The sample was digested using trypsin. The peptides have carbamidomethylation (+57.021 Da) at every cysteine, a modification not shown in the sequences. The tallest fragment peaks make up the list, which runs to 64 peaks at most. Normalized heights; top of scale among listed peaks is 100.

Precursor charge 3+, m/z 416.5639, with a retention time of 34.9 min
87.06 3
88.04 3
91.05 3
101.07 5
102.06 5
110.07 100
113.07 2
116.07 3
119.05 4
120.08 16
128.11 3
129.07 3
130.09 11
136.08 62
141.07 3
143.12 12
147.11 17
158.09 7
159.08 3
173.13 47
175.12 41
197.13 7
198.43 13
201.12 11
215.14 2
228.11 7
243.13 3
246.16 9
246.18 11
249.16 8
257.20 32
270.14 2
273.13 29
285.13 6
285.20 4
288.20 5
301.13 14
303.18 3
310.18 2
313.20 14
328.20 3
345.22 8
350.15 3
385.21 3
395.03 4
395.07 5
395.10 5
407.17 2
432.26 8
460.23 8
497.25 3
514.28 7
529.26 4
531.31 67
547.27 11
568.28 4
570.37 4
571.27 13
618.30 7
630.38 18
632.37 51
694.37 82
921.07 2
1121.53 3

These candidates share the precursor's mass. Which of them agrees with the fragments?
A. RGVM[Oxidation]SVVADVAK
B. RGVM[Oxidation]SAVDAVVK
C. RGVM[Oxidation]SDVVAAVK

Answer: B
Matching the b and y ions to the spectrum gives 4 for A, 8 for B and 5 for C.

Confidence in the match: very strong
Annotation: 88.04 immonium D; 130.09 y1-NH3+; 147.11 y1+; 173.13 y3++; 246.18 y2+; 285.20 a3+; 313.20 b3+; 385.21 internal VDAV; 460.23 b4+; 529.26 b5-H2O+; 547.27 b5+; 618.30 b6+; 630.38 y6+